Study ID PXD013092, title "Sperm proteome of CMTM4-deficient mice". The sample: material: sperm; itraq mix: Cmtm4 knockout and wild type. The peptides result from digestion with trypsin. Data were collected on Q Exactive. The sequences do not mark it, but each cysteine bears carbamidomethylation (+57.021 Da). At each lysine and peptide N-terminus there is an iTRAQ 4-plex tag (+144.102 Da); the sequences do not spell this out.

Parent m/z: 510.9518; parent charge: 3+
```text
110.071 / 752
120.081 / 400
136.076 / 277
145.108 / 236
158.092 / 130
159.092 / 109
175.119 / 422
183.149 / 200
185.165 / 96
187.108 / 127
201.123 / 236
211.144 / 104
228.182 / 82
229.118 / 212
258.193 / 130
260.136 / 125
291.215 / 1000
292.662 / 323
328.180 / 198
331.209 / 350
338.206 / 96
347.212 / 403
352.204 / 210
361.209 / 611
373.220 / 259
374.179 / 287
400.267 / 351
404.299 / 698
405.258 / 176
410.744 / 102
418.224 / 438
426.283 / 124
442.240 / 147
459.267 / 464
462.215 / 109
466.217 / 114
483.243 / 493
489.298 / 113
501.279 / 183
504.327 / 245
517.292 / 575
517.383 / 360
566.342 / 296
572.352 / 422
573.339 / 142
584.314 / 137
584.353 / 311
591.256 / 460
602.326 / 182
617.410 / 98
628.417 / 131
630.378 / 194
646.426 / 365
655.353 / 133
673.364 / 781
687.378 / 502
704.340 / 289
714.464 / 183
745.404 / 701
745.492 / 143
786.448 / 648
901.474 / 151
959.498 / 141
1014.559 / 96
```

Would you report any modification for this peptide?
Negative.

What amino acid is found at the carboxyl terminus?
It is arginine (R).

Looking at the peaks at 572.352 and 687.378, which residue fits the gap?
Peak-to-peak difference 115.026; matches aspartate (D), residue mass 115.027.

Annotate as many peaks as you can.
{"145.108": "whole tag", "158.092": "y1-NH3", "175.119": "y1", "258.193": "b1", "331.209": "y3", "418.224": "b2", "442.240": "y4-NH3", "459.267": "y4", "489.298": "a3", "517.292": "b3", "572.352": "y5", "630.378": "b4", "687.378": "y6", "745.404": "b5", "786.448": "y7", "901.474": "y8", "959.498": "b7", "1014.559": "y9"}

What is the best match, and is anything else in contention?
ICVLDVDLQGVR
Match confidence: 99%

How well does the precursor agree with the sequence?
The computed m/z is 510.9525; the error is therefore -1.4 ppm.

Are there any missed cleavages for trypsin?
No.

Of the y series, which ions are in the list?
y1, y3, y4, y5, y6, y7, y8 and y9.

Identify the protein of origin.
Guanylate kinase (Guk1, Q64520), residues 97 to 108.